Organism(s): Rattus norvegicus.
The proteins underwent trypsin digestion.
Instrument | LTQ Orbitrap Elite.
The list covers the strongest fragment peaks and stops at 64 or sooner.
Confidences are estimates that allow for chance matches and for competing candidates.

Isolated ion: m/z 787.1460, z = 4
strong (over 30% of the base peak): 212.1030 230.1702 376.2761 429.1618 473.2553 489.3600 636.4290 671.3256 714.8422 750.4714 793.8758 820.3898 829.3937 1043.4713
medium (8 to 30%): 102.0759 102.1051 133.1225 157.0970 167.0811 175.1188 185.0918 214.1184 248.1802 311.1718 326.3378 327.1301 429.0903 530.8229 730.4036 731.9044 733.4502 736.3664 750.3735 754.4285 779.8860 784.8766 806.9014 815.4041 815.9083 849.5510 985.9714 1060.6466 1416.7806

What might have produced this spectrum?
[+229.1629]-AGDGRPC[+57.0215]PTAESASAPSEDPNVNFLK[+229.1629] (firm)

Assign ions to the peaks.
157.0970 [internal PS-CO]; 167.0811 [internal PS-H2O]; 185.0918 [internal PS]; 212.1030 [internal PN]; 214.1184 [internal NV]; 230.1702 [intact tag]; 311.1718 [internal PNV]; 327.1301 [internal DPN]; 376.2761 [y1]; 429.1618 [internal PSED]; 473.2553 [b3]; 489.3600 [y2]; 530.8229 [y7²⁺]; 636.4290 [y3]; 671.3256 [b11²⁺]; 714.8422 [b12²⁺]; 733.4502 [y4-NH3]; 750.4714 [y4]; 784.8766 [b14-H2O²⁺]; 793.8758 [b14²⁺]; 820.3898 [b15-H2O²⁺]; 829.3937 [b15²⁺]; 1043.4713 [b19²⁺]

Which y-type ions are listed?
y1, y2, y3, y4 and y7.

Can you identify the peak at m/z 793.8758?
m/z 793.8758 is assigned as b14²⁺, that is, the first 14 residues (AGDGRPCPTAESAS), charge 2+.

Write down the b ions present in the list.
b3, b11, b12, b14, b15 and b19.